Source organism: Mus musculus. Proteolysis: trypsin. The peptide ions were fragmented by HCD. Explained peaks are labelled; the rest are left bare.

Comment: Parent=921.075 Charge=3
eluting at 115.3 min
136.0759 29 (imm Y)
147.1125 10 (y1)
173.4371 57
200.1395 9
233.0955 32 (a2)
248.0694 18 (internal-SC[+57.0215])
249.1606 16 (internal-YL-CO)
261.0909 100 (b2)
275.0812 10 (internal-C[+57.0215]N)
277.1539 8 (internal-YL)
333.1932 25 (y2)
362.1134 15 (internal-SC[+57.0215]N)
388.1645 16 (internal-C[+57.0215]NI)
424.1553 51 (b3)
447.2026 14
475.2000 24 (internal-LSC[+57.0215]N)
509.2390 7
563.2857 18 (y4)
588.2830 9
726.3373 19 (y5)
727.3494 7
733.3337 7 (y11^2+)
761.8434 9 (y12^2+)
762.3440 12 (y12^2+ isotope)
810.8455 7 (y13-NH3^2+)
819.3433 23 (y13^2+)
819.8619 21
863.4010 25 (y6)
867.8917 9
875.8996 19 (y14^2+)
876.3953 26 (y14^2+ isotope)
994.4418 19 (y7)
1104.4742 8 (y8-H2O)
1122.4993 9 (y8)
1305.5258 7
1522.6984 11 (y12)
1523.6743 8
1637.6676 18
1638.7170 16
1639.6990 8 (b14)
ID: MEYLSC[+57.0215]NILN[+0.9840]GNTQQMHYTEWK 95%
Theoretical neutral mass: 2760.1982 Da; Matched intensity: 76%; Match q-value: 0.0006; Observed mass: 2760.203 Da; Residues the ladder does not order: M1-E2, L4-I8, N12-Q14, T19-E20